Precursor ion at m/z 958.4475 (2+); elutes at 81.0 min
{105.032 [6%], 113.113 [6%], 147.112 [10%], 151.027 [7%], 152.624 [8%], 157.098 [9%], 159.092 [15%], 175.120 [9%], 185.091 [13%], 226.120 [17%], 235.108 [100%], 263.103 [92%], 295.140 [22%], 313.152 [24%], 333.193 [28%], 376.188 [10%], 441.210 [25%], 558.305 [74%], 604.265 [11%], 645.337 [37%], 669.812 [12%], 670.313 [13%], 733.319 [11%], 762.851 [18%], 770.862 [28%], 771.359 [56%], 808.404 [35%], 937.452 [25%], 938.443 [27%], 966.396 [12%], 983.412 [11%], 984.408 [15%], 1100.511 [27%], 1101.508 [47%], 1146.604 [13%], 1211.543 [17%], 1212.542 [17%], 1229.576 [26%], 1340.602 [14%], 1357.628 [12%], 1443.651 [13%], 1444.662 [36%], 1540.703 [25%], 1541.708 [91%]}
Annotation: 147.112 y1; 157.098 internal PS-CO; 159.092 Imm-W; 185.091 internal PS; 226.120 internal PQ; 235.108 a2; 263.103 b2; 295.140 internal PSQ-H2O; 313.152 internal PSQ; 333.193 y2; 376.188 b3; 441.210 internal PSQQ; 558.305 y4; 645.337 y5; 669.812 y10-H2O++; 670.313 b6-H2O; 733.319 internal PSQQYE; 770.862 y12++; 808.404 y6; 937.452 y7; 1100.511 y8; 1211.543 y9-NH3; 1212.542 y9-NH3 M+1; 1340.602 b11-H2O; 1443.651 y11; 1540.703 y12
Sequence: DFLPSQQYEYSPQWK - firm, 99%
Modified residues: none; Formula: C90H122N20O27; Precursor error: +0.8 ppm; Bond coverage: 10 of 14; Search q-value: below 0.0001; Protein match: 2-oxoglutarate dehydrogenase, mitochondrial (TGME49_244200, S8F732); Organism: Toxoplasma gondii; Neutral mass: 1914.880 Da; Residues the ladder does not order: D1-F2, S5-Q7, P12-Q13

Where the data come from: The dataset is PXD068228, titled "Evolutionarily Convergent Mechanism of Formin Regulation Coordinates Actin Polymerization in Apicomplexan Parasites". organism=Toxoplasma gondii ME49. Protein digestion was performed with trypsin. The measurements were made on Orbitrap Eclipse.